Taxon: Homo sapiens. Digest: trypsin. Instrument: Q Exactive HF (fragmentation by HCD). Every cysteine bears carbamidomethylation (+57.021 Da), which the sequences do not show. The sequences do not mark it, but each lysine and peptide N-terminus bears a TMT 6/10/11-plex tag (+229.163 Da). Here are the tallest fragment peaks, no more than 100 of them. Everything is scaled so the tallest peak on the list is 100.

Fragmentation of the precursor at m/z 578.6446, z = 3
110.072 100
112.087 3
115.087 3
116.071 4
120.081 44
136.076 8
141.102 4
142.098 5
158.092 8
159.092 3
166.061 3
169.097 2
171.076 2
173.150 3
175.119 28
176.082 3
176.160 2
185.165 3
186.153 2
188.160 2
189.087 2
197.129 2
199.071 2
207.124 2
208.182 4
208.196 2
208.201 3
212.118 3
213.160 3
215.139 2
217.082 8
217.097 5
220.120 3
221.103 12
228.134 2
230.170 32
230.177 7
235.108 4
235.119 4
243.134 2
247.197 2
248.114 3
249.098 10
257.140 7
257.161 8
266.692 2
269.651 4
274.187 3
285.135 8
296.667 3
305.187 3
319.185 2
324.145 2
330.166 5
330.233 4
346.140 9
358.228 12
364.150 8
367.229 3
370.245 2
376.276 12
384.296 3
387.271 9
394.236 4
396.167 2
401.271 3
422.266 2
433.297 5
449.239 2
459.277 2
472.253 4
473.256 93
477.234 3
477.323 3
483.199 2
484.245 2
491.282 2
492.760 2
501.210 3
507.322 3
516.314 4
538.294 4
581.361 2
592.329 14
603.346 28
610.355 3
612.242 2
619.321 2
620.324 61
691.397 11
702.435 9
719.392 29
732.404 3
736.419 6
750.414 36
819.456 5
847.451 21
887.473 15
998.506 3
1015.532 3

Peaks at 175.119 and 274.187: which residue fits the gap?
The residue mass of valine (V) is 99.068, which matches the gap of 99.068.

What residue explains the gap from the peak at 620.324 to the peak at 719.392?
The gap equals 99.068 and corresponds to valine (V), which has a residue mass of 99.068.

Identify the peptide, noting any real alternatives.
QDFVQHFSQ[+0.9840]IVR - 99%

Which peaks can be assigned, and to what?
imm H 110.072; b2 473.256; b3 620.324; imm F 120.081; y6 750.414; whole tag 230.170; b4 719.392; y5 603.346; y1 175.119; b5 847.451; y7 887.473; a3 592.329; b1 358.228; a4 691.397; FSQ[+0.9840]-H2O internal 346.140; y3 387.271; SQ[+0.9840] internal 217.082; y2-NH3 257.161; y1-NH3 158.092; HF internal 285.135; FSQ[+0.9840] internal 364.150; HF-CO internal 257.140; a5 819.456; SQ[+0.9840]I internal 330.166; FS-H2O internal 217.097; a1 330.233; y4 516.314; FS internal 235.108; y8-NH3 998.506; y2 274.187; IV-CO internal 185.165; y8 1015.532; y6-H2O 732.404; imm R-NH3 112.087; HFSQ[+0.9840] internal 501.210; IV internal 213.160; FSQ[+0.9840]I internal 477.234; VQ internal 228.134; y3-NH3 370.245; b6^2+ 492.760; SQ[+0.9840]-CO internal 189.087; Q[+0.9840]I-CO internal 215.139; Q[+0.9840]I internal 243.134; SQ[+0.9840]-H2O internal 199.071; b6-NH3^2+ 484.245

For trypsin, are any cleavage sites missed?
No, none.